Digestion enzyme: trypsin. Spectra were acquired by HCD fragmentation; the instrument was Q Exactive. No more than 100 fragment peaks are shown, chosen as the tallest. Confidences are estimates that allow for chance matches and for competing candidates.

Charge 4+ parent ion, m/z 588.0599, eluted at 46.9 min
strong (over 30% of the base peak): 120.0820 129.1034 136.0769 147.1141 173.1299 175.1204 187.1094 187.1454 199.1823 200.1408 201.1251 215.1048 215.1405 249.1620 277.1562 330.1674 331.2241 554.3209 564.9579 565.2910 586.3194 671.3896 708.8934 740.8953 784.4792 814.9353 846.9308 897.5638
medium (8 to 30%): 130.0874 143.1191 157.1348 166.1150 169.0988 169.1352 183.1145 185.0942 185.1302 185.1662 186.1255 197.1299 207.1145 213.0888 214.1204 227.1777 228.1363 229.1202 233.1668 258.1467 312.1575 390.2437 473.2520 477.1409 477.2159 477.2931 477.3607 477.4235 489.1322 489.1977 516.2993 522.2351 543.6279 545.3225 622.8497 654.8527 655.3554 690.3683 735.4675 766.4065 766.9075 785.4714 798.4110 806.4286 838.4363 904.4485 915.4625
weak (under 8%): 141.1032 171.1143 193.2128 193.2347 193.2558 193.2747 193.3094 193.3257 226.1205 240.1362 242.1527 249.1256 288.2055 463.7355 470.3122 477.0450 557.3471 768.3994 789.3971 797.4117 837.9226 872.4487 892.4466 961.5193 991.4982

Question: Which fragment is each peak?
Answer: 166.12 -> y(2)++, 175.12 -> y(1), 187.11 -> a(2), 215.10 -> b(2), 331.22 -> y(2), 554.32 -> y(10)-CH4SO++, 564.96 -> y(15)+++, 565.29 -> y(15)+++ 13C, 586.32 -> y(10)++, 622.85 -> y(11)-CH4SO++, 654.85 -> y(11)++, 655.36 -> y(11)++ 13C, 690.37 -> y(12)++, 708.89 -> y(13)-CH4SO++, 740.90 -> y(13)++, 766.41 -> y(14)-CH4SO++, 766.91 -> y(14)-CH4SO++ 13C, 789.40 -> y(14)-H2O++, 798.41 -> y(14)++, 814.94 -> y(15)-CH4SO++, 837.92 -> y(15)-H2O++, 846.93 -> y(15)++, 872.45 -> y(7)-H2O, 904.45 -> y(16)++

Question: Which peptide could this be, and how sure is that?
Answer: VDLTLDPDTAHPALM(ox)LSPDRR, probability 0.99

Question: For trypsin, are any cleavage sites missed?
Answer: 1: after R20.